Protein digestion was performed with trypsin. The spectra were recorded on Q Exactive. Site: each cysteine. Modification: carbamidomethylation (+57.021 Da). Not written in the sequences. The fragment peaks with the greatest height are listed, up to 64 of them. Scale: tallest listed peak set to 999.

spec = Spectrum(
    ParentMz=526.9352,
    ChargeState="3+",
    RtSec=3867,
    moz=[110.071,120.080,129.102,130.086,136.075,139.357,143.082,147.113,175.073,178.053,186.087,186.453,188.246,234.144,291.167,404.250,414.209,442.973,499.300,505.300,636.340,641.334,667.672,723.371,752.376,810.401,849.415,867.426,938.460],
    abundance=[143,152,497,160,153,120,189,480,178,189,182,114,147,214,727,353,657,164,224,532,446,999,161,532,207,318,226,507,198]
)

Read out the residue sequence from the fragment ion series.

Precursor m/z 526.9352 at 3+ works out to 1577.784 Da neutral mass.

y ladder, starting at 19.018 for water plus a proton, read from the C-terminus:
y1 147.113: +128.095 = K
y2 234.144: +87.031 = S
y3 291.167: +57.023 = G
y4 404.250: +113.083 = L/I
y5 505.300: +101.050 = T
y6 636.340: +131.040 = M
y7 723.371: +87.031 = S
y8 810.401: +87.030 = S
y9 867.426: +57.025 = G
y10 938.460: +71.034 = A
Subtracting the last y ion from MH+: 640.33 = unidentified residues

b-ion series, N-terminus onward, starting at 1.007 (a proton):
b 414.209: +413.202 = unidentified residues
b 641.334: +227.125 = possibly A + R, or L/I + N, or Q + V

These singly charged ions give only part of the sequence: [gap 413.202][gap 227.125]AGSSMTLGSK. I and L are not distinguished.

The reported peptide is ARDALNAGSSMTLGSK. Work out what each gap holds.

ARDA weighs 413.202, for the gap of 413.202.
LN weighs 227.127, for the gap of 227.125.
The whole peptide comes to 1577.783 Da, against 1577.784 measured.

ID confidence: 99%
Fragment assignments: y(1) (147.113); y(2) (234.144); y(3) (291.167); y(4) (404.250); y(5) (505.300); y(6) (636.340); y(7) (723.371); y(8) (810.401); y(9) (867.426); y(10) (938.460); b(4) (414.209); b(6) (641.334); y(1)-H2O (129.102); y(1)-NH3 (130.086); y(9)-H2O (849.415); b(8)-NH3 (752.376); internal SS (175.073); internal NA (186.087)